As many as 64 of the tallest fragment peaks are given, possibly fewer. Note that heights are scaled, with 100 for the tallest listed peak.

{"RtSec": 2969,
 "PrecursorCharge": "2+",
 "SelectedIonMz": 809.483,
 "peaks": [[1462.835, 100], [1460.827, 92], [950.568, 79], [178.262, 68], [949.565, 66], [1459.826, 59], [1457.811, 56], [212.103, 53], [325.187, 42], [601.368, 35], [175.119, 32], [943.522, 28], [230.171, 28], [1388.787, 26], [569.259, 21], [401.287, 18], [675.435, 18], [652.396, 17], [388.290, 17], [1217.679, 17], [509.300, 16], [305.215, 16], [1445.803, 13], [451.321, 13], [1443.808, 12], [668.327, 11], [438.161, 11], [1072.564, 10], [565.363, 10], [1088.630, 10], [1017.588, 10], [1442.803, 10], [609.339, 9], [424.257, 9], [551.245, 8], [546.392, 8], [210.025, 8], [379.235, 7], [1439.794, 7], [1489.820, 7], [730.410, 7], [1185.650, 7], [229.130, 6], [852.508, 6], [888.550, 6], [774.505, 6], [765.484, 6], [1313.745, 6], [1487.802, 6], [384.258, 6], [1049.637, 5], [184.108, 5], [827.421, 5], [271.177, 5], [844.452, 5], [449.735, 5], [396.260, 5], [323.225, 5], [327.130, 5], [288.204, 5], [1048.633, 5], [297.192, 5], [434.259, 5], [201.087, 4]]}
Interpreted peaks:
| m/z | ion |
|---|---|
| 175.119 | y1 +R |
| 288.204 | y2 +L |
| 401.287 | y3 +L |
| 601.368 | y5 +AE |
| 730.410 | y6 +E |
| 844.452 | y7 +N |
| 943.522 | y8 +V |
| 1072.564 | y9 +E |
| 1185.650 | y10 +L |
| 546.392 | b2 +K(tmtpro)L |
| 675.435 | b3 +E |
| 774.505 | b4 +V |
| 888.550 | b5 +N |
| 1017.588 | b6 +E |
| 509.300 | b6²⁺ |
| 1088.630 | b7 +A |
| 1217.679 | b8 +E |
| 609.339 | b8²⁺ |
| 271.177 | y2-NH3 |
| 384.258 | y3-NH3 |
| 827.421 | y7-NH3 |
| 305.215 | whole tag |
Suggested sequence: K(tmtpro)LEVNEAELLR, 0.55; (tmtpro)-KLEVNEAELLR, 0.45
Localization is not certain.
Protein match: Caveolae-associated protein 1 (Cavin1, O54724); Location: 139-149

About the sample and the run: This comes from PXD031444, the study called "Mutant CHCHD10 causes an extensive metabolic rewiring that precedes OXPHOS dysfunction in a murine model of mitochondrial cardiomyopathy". In terms of species, the sample is from Mus musculus. Conditions of this sample: material: heart. Digestion of the proteins employed trypsin. Instrument used: Orbitrap Fusion Lumos. Fragmentation used: HCD.